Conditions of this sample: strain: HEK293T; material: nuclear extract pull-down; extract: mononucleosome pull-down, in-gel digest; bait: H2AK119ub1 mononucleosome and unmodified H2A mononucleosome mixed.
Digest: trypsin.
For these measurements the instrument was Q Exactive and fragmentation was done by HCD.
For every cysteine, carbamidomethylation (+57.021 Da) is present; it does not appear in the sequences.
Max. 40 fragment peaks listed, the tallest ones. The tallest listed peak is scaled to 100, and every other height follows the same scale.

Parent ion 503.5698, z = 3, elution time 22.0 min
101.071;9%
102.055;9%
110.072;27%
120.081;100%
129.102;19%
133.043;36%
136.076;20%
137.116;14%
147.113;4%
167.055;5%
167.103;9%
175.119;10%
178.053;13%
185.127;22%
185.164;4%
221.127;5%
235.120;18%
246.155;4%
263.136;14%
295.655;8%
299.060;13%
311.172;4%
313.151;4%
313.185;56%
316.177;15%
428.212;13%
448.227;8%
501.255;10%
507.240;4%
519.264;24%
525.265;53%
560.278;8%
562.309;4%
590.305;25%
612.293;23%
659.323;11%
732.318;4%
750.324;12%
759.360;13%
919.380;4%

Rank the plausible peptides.
HPVNAACFSPDGAR[+10.0083], probability 99%

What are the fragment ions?
185.127 y1+ | 313.185 y3+ | 428.212 y4+ | 525.265 y5+ | 263.136 y5++ | 612.293 y6+ | 759.360 y7+ | 919.380 y8+ | 235.120 b2+ | 448.227 b4+ | 519.264 b5+ | 590.305 b6+ | 295.655 b6++ | 750.324 b7+ | 316.177 b3-H2O+ | 501.255 b5-H2O+ | 732.318 b7-H2O+ | 562.309 a6+ | 311.172 int PVN | 110.072 imm H | 120.081 imm F | 133.043 imm C(cam)

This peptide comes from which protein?
DNA damage-binding protein 2 (DDB2, Q92466), residues 289 to 302.

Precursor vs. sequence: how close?
Computed m/z 503.5695, giving +0.7 ppm error.